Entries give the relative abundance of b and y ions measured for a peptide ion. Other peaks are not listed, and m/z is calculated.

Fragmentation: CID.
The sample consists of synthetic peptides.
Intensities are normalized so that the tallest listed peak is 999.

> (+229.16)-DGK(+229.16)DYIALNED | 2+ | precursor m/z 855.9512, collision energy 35
345.197 669 b1
377.130 40 y3
402.219 20 b2
519.287 150 b5^2
561.251 120 y5
575.829 400 b6^2
611.348 609 b7^2
667.890 649 b8^2
674.336 10 y6
724.911 470 b9^2
759.477 60 b3
789.432 999 b10^2
837.399 200 y7
874.503 410 b4
1037.567 40 b5
1150.651 150 b6
1221.688 80 b7
1334.772 60 b8
1366.705 829 y10

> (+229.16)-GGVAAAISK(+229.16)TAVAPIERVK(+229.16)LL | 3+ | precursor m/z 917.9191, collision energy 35
287.192 15 b1
301.726 15 y3^2
344.213 15 b2
429.310 200 y5^2
443.282 15 b3
493.832 15 y6^2
514.319 230 b4
550.374 31 y7^2
585.356 261 b5
598.900 138 y8^2
602.444 154 y3
607.387 292 b9^2
634.419 108 y9^2
656.393 353 b6
657.911 538 b10^2
683.953 92 y10^2
693.429 722 b11^2
701.512 261 y4
719.471 123 y11^2
742.964 938 b12^2
769.477 461 b7
778.482 999 b13^2
827.009 31 b14^2
856.509 323 b8
857.613 353 y5
883.551 215 b15^2
948.072 123 b16^2
948.624 215 y13^2
986.656 138 y6
992.140 476 y14^2
1026.123 138 b17^2
1048.682 461 y15^2
1075.657 261 b18^2
1084.201 292 y16^2
1099.740 61 y7
1119.719 630 y17^2
1196.793 907 y8
1204.772 138 y19^2
1213.767 61 b9
1233.283 92 y20^2
1254.286 92 b19^2
1267.830 584 y9
1310.828 31 b20^2
1314.815 46 b10
1366.898 200 y10
1385.852 46 b11
1437.935 184 y11
1484.920 92 b12
1538.983 154 y12
1555.957 77 b13

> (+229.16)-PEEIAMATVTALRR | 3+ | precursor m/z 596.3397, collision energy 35
175.119 49 y1
408.756 73 y7^2
444.304 97 y3
456.266 97 b2
509.795 122 y9^2
515.341 122 y4
545.313 73 y10^2
585.308 219 b3
616.389 146 y5
666.377 171 y12^2
698.392 244 b4
715.457 463 y6
730.898 49 y13^2
769.429 366 b5
806.950 999 b13^2
816.505 682 y7
887.542 24 y8
900.470 122 b6
971.507 97 b7
1018.583 24 y9
1072.555 49 b8

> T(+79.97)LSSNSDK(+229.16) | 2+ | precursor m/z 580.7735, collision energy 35
295.105 509 b2
346.692 20 y4^2
376.276 999 y1
382.137 450 b3
390.208 40 y5^2
433.724 579 y6^2
469.169 180 b4
490.267 290 y7^2
491.303 859 y2
578.335 10 y3
670.244 240 b6
692.378 300 y4
779.410 869 y5
785.271 180 b7
866.442 979 y6

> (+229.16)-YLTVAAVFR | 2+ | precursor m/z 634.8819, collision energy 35
322.187 60 y2
331.703 20 y6^2
382.227 10 y7^2
393.234 699 b1
421.256 140 y3
492.293 110 y4
506.318 400 b2
563.330 310 y5
607.365 410 b3
662.398 280 y6
706.434 390 b4
763.446 759 y7
777.471 519 b5
848.508 999 b6
876.530 859 y8
947.576 769 b7
1094.645 240 b8

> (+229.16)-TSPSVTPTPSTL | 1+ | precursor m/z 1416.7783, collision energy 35
417.234 40 y4
418.250 50 b2
518.282 10 y5
602.335 190 b4
615.335 140 y6
701.403 519 b5
716.383 100 y7
802.451 999 b6
899.504 20 b7
999.536 330 y10
1000.551 719 b8
1086.568 150 y11
1184.636 140 b10
1285.684 270 b11